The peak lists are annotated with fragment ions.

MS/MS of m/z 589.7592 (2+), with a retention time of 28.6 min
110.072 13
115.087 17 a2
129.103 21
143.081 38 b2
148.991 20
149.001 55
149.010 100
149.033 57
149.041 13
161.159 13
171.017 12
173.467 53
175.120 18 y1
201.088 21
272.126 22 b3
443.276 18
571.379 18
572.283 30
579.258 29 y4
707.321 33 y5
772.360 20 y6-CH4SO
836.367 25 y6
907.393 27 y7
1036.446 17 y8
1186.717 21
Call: AAEAEQEM[+15.9949]QR, confident, 99%
Precursor error: +0.4 ppm
Bond coverage: 6 of 9
From protein: Merlin (NF2, P35240)
Neutral mass: 1177.504 Da
Residues whose order the peaks leave open: E7-Q9

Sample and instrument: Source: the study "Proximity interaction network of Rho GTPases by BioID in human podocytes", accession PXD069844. Species sampled: Homo sapiens. Experimental condition: material: immortalized podocytes, streptavidin pulldown; treatment: BioID bait Rac1; genotype: wild type. Digestion protease: trypsin. What were the spectra measured on? Orbitrap Fusion.